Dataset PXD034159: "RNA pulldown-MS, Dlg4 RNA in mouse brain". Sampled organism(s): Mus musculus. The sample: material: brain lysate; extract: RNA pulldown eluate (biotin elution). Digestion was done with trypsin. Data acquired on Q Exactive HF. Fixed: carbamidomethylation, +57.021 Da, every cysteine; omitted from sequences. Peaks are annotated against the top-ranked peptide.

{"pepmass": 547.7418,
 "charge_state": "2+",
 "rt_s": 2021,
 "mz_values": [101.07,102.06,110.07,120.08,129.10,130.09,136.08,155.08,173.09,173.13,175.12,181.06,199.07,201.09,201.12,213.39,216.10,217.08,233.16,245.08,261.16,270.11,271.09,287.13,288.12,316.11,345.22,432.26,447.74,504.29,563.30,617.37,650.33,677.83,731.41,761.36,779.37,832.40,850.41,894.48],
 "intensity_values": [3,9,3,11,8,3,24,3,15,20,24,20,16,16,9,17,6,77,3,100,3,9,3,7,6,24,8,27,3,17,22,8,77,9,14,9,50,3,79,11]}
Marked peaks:
* 175.12 = y1+
* 345.22 = y3+
* 432.26 = y4+
* 563.30 = y5+
* 650.33 = y6+
* 779.37 = y7+
* 850.41 = y8+
* 245.08 = b2+
* 316.11 = b3+
* 761.36 = y7-H2O+
* 832.40 = y8-H2O+
* 217.08 = a2+
* 288.12 = a3+
* 173.09 = internal EA-CO
* 201.09 = internal EA
* 102.06 = imm E
First choice: DEAESMSGLR (99%)
Calculated monoisotopic mass: 1093.4710 Da
Source protein: Myosin phosphatase Rho-interacting protein (Mprip, Q5SWZ5)
Organism: Mus musculus
Neutral mass: 1093.469 Da